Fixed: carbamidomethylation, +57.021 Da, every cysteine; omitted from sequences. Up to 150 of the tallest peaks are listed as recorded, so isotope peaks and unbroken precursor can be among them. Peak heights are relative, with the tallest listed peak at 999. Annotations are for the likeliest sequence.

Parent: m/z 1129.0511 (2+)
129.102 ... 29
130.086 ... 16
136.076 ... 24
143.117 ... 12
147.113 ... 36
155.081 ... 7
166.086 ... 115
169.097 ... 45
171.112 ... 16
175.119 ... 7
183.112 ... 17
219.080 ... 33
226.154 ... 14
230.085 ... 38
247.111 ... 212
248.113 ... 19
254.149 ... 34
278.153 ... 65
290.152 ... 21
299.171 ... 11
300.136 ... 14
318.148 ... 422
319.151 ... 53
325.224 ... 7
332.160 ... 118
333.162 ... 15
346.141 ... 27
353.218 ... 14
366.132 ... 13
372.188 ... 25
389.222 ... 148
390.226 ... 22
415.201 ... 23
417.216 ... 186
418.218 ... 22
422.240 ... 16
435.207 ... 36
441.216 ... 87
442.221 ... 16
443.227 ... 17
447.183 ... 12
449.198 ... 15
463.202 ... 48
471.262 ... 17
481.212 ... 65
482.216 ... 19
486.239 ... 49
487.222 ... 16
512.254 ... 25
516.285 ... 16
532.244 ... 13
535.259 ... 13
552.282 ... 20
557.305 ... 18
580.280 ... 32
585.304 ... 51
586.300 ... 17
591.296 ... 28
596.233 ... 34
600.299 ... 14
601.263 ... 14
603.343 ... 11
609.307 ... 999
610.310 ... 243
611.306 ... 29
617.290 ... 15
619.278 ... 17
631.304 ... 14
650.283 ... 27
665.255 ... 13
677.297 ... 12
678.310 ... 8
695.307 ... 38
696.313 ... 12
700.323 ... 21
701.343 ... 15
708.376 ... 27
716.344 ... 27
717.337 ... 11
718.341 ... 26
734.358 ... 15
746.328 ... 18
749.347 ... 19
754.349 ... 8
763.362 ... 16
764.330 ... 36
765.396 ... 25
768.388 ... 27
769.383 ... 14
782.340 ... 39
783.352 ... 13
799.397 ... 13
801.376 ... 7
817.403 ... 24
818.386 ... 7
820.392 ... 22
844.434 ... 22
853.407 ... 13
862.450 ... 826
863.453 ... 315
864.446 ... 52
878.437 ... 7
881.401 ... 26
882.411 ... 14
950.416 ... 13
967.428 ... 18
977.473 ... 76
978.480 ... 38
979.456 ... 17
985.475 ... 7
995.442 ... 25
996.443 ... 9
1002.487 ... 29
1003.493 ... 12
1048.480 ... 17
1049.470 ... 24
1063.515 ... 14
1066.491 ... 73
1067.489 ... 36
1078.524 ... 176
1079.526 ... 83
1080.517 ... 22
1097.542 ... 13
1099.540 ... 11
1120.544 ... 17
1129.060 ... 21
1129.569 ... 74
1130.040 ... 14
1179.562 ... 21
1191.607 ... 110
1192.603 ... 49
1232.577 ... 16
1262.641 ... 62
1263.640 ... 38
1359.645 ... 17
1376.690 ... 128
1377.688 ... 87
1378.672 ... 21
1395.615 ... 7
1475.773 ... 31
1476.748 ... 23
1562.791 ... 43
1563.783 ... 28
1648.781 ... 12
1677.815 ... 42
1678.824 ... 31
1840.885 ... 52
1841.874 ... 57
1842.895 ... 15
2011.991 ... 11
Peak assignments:
- 609.307: y5+
- 862.450: y8+
- 318.148: b3+
- 863.453: y8+ M+1
- 610.310: y5+ M+1
- 247.111: b2+
- 417.216: b4+
- 1078.524: y10+
- 389.222: a4+
- 1376.690: y13+
- 332.160: int(PAY)
- 1191.607: y11+
- 441.216: y3+
- 1377.688: y13+ M+1
- 1079.526: y10+ M+1
- 977.473: y9+
- 1066.491: b10+
- 481.212: int(M(+15.99)AVY)
- 278.153: y2+
- 1262.641: y12+
- 1841.874: y17+ M+1
- 319.151: b3+ M+1
- 1840.885: y17+
- 585.304: int(PGVPAY)
- 1192.603: y11+ M+1
- 463.202: int(PAYM)
- 169.097: int(PA)
- 1562.791: y15+
- 1677.815: y16+
- 782.340: b7+
- 695.307: b6+
- 1263.640: y12+ M+1
- 978.480: y9+ M+1
- 147.113: y1+
- 764.330: b7-H2O+
- 1067.489: b10+ M+1
- 254.149: b3-CH4SO+
- 219.080: int(M(+15.99)A)
- 580.280: b5+
- 1678.824: y16+ M+1
- 1002.487: b10-CH4SO+
- 129.102: y1-H2O+
- 1563.783: y15+ M+1
- 708.376: y6+
- 718.341: b7-CH4SO+
- 881.401: b8+
- 995.442: b9+
- 372.188: int(SVNA)
- 512.254: y4+
- 765.396: y7+
- 136.076: imm. Y
- 817.403: b8-CH4SO+
- 1049.470: b10-NH3+
- 418.218: b4+ M+1
- 390.226: a4+ M+1
- 1179.562: b11+
- 290.152: a3+
- 552.282: a5+
- 248.113: b2+ M+1
- 482.216: int(M(+15.99)AVY) M+1
- 183.112: b2-CH4SO+
- 1048.480: b10-H2O+
- 1120.544: p-NH3++
- 171.112: int(AV)
- 442.221: y3+ M+1
- 422.240: int(PGVPA)
- 130.086: y1-NH3+
- 516.285: b5-CH4SO+
- 333.162: int(PAY) M+1
- 353.218: b4-CH4SO+
- 882.411: b8+ M+1
- 631.304: b6-CH4SO+
- 300.136: b3-H2O+
- 366.132: int(YDS)
- 853.407: a8+
- 677.297: b6-H2O+
- 696.313: b6+ M+1
- 1003.493: b10-CH4SO+ M+1
- 143.117: int(AV-CO)
- 1648.781: b16+
- 299.171: int(NAI)
- 996.443: b9+ M+1
- 754.349: a7+
- 155.081: int(PG)
Top hit: VM(+15.99)AVYDSVNAITDPGVPAYMK
Conf.: firm
Formula: C100H157N23O32S2 | Calculated mass: 2256.0806 Da | Precursor error: +3.1 ppm | Share of listed intensity explained: 82% | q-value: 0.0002 | Order not shown by the fragments: V1-M2

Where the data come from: Protease: trypsin. Precursors were fragmented using HCD.